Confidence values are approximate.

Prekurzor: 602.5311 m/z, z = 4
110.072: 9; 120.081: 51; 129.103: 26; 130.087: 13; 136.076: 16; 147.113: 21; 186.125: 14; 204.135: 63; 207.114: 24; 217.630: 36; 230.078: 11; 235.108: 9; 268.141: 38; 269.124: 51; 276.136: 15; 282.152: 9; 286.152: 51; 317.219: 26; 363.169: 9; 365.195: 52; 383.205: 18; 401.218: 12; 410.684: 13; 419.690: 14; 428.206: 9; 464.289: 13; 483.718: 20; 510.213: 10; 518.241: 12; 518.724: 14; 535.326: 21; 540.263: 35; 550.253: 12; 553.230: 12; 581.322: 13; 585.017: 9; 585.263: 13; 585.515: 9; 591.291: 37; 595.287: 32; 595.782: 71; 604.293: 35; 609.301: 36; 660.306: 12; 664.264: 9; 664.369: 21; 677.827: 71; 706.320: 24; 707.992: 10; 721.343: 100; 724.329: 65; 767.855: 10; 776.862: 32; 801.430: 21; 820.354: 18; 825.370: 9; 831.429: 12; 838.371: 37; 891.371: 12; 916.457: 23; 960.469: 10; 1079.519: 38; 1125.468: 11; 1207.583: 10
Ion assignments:
110.072 → H immonium
120.081 → F immonium
129.103 → y1-18
130.087 → y1-17
136.076 → Y immonium
147.113 → y1
186.125 → y2-18
204.135 → y2
207.114 → int. SF-28
230.078 → int. DN
235.108 → int. SF
268.141 → b2-18
269.124 → b2-17
276.136 → int. FQ
286.152 → b2
317.219 → y3
363.169 → int. QSF
365.195 → b3-18
383.205 → b3
401.218 → y7^2
410.684 → b7-18^2
419.690 → b7^2
464.289 → y4
483.718 → b8^2
518.724 → b9-17^2
535.326 → y5
540.263 → y9^2
553.230 → int. PPEDN
591.291 → b5-18
595.287 → y10-18^2
595.782 → y10-17^2
604.293 → y10^2
609.301 → b5
664.369 → y6
677.827 → y11^2
706.320 → b6-18
707.992 → y18^3
721.343 → y12^2
724.329 → b6
776.862 → y13-17^2
801.430 → y7
820.354 → b7-18
838.371 → b7
916.457 → y8
1079.519 → y9
1207.583 → y10
Top candidate: ERPPEDNQSFQYDHEAFLGK
Assignment confidence: very strong
Alternative assignments: n/a
Elemental formula: C106H151N29O36
Calculated mass: 2406.0877 Da
Intensity explained: 86%
From protein: Reticulocalbin-1 (RCN1, Q15293)
Protein positions: 47-66
Taxon: Homo sapiens
Measured neutral mass: 2406.095 Da
Order not shown by the fragments: E1-R2, P4-E5

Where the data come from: The sample is from Homo sapiens. Peptides were fragmented with HCD.